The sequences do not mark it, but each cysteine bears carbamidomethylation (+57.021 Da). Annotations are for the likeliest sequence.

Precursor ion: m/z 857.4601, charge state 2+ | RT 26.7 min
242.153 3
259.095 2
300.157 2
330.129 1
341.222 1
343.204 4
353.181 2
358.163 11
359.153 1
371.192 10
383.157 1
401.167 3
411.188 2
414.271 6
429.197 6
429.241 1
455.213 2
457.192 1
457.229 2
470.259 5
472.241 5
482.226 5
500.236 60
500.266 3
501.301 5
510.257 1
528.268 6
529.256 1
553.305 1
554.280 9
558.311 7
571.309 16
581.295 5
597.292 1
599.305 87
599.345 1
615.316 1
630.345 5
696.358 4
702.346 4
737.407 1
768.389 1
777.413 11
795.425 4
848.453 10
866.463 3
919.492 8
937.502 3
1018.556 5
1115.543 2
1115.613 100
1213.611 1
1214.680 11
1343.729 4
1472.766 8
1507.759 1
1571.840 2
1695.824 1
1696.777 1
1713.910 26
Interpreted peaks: 414.27 (y4); 501.30 (y5 +S); 630.35 (y6 +E); 777.41 (y7 +F); 848.45 (y8 +A); 919.49 (y9 +A); 1018.56 (y10 +V); 1115.61 (y11 +P); 558.31 (y11^2); 1214.68 (y12 +V); 1343.73 (y13 +E); 1472.77 (y14 +E); 1571.84 (y15 +V); 242.15 (b3 +AAV); 371.19 (b4 +E); 500.24 (b5 +E); 599.31 (b6 +V); 696.36 (b7 +P); 795.43 (b8 +V); 866.46 (b9 +A); 937.50 (b10 +A); 1213.61 (b12 +FE); 353.18 (b4-H2O); 482.23 (b5-H2O); 581.30 (b6-H2O); 472.24 (a5); 571.31 (a6); 1713.91 (parent); 259.10 (internal-EE); 300.16 (internal-AVE); 358.16 (internal-VEE); 429.20 (internal-AVEE); 455.21 (internal-EEVP); 457.23 (internal-VEEV); 615.32 (internal-PVAAFE)
Best match: AAVEEVPVAAFESPIGK (prob. 0.99)
Monoisotopic mass: 1712.8985 Da
Error: +4.2 ppm
Residues the ladder does not order: P14-K17

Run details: The digesting enzyme was trypsin. Instrument = timsTOF Pro.